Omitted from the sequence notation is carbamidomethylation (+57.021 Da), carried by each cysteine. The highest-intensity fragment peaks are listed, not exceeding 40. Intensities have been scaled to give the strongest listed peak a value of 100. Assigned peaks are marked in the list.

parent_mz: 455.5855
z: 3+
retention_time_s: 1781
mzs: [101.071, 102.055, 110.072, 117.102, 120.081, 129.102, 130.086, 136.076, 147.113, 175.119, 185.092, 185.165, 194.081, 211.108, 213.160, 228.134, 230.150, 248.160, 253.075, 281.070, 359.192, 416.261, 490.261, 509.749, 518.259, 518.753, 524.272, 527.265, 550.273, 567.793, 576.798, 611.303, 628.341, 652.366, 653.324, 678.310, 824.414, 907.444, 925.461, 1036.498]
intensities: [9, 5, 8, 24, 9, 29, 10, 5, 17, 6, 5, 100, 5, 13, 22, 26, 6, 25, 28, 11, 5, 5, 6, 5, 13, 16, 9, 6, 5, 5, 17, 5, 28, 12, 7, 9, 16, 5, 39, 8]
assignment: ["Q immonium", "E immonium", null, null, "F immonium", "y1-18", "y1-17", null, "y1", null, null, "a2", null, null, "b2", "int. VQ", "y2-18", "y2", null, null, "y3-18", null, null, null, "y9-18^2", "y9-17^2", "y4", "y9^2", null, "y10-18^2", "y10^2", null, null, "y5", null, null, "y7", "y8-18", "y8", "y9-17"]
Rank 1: VIVQTGDKFETK - 99%
Calculated mass: 1363.7347 Da
Precursor mass error: -0.0 ppm
Protein: Cellular retinoic acid-binding protein 1 (RBP2, A0A8P4K162)
Location: 42-53
Protein's organism: Dicentrarchus labrax
Order taken from the database: V1-I2, G6-D7, F9-E10

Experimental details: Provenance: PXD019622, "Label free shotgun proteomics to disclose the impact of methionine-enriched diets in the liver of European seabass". Taxonomy: Dicentrarchus labrax. Experimental condition: material: liver; time: 85 days of feeding. Cleaved with trypsin. Measured on Q Exactive.